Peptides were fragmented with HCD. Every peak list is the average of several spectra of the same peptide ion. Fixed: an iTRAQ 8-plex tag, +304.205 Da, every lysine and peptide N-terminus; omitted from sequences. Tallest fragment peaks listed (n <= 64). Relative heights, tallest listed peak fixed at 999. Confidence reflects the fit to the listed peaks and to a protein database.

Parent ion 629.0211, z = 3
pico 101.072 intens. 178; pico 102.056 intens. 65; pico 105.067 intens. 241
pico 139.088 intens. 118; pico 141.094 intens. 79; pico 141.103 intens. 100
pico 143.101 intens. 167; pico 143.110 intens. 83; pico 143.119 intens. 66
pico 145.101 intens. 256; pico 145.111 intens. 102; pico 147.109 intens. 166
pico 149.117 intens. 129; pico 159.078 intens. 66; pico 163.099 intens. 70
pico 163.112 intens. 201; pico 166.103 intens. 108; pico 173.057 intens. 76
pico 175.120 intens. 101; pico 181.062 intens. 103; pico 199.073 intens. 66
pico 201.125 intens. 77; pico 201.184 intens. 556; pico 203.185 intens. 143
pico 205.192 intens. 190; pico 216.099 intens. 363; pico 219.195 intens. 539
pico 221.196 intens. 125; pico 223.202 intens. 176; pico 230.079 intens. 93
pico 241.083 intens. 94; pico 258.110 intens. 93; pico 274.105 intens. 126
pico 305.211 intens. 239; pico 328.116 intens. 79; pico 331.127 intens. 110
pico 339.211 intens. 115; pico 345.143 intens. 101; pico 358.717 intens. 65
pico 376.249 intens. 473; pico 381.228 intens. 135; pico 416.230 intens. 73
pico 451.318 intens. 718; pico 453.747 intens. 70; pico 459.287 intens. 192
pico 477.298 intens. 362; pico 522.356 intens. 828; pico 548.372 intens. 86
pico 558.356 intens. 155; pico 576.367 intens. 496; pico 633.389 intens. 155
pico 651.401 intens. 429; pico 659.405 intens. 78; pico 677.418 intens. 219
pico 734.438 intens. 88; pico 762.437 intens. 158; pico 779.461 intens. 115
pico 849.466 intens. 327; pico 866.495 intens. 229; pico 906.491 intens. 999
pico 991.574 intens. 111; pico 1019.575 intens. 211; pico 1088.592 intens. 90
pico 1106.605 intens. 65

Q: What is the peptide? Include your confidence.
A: ATVTGDGLSQEAK [almost certain, 99%]

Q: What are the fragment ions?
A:
101.072	Q immonium
102.056	E immonium
159.078	int(TG)
173.057	int(GD)
201.125	int(TV)
216.099	int(SQ)
230.079	int(GDG)
258.110	int(QE)
274.105	int(TGD)
305.211	intact tag
331.127	int(TGDG)
345.143	int(SQE)
376.249	b1
381.228	y4-H2O++
451.318	y1
459.287	b2-H2O
477.298	b2
522.356	y2
548.372	a3
558.356	b3-H2O
576.367	b3
633.389	y3-H2O
651.401	y3
659.405	b4-H2O
677.418	b4
734.438	b5
762.437	y4-NH3
779.461	y4
849.466	b6
866.495	y5
906.491	b7
991.574	a8
1019.575	b8
1088.592	b9-H2O
1106.605	b9

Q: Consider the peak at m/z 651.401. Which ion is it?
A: m/z 651.401 is assigned as y3, that is, the last 3 residues (EAK), charge 1+.